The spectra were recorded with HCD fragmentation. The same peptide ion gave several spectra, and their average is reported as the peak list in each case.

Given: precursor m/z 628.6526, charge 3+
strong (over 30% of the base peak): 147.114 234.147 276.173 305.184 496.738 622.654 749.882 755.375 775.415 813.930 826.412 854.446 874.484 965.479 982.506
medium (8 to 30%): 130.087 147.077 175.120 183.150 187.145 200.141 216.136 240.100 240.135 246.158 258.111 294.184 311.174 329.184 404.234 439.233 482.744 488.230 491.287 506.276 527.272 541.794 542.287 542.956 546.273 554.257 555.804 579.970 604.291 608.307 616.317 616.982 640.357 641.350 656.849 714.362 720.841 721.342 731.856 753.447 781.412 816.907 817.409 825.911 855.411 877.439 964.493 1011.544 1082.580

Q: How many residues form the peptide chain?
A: A total of 17 residues.

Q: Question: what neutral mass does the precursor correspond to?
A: The neutral mass is 1882.936 Da, from (m/z − 1.00728) × 3.

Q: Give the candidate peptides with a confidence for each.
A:
1. EQKADMVAHVFHSVASK | 0.99

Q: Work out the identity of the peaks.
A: 147.114 is y1+; 234.147 is y2+; 305.184 is y3+; 491.287 is y5+; 775.415 is y7+; 874.484 is y8+; 1011.544 is y9+; 506.276 is y9++; 1082.580 is y10+; 541.794 is y10++; 656.849 is y12++; 714.362 is y13++; 749.882 is y14++; 813.930 is y15++; 542.956 is y15+++; 258.111 is b2+; 825.911 is b15++; 130.087 is y1-NH3+; 216.136 is y2-H2O+; 240.100 is b2-H2O+; 439.233 is b4-H2O+; 554.257 is b5-H2O+; 855.411 is b8-H2O+; 496.738 is b9-H2O++; 546.273 is b10-H2O++; 731.856 is b13-H2O++; 816.907 is b15-H2O++; 622.654 is p-H2O+++; 200.141 is internal KA; 542.287 is y10++ isotope; 817.409 is b15-H2O++ isotope; 826.412 is b15++ isotope